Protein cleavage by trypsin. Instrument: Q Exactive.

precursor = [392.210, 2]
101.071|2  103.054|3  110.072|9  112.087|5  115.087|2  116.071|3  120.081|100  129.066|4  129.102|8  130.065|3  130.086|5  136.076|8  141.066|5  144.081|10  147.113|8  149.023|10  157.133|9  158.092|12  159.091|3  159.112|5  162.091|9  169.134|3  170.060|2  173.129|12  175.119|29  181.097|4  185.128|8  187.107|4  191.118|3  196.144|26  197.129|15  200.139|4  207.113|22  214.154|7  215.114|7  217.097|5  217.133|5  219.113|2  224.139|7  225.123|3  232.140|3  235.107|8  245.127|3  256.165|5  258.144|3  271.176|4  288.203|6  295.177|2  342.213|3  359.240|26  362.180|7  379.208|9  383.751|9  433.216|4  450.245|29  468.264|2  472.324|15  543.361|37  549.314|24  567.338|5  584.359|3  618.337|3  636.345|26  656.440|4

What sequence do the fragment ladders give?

The precursor ion at m/z 392.210 carries charge 2+, so its neutral mass is 782.405 Da.

y series, read from the C-terminus, starting from water plus a proton (19.018):
y1 175.119: +156.101 = R
y2 232.140: +57.021 = G
y3 379.208: +147.068 = F
y4 450.245: +71.037 = A
y5 549.314: +99.069 = V
y6 636.345: +87.031 = S
Intact peptide (MH+) less the final y ion: 147.07 = F

The spectrum matches FSVAFGR, whose calculated mass is 782.408 Da.

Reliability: 99%
Fragment assignments:
120.081 Imm-F
175.119 y1
450.245 y4
636.345 y6
549.314 y5
207.113 a2
158.092 y1-NH3
379.208 y3
235.107 b2
215.114 y2-NH3
362.180 y3-NH3
112.087 Imm-R-NH3
159.112 int(SV-CO)
217.097 b2-H2O
187.107 int(SV)
433.216 y4-NH3
191.118 int(AF-CO)
258.144 int(SVA)
232.140 y2
618.337 y6-H2O
219.113 int(AF)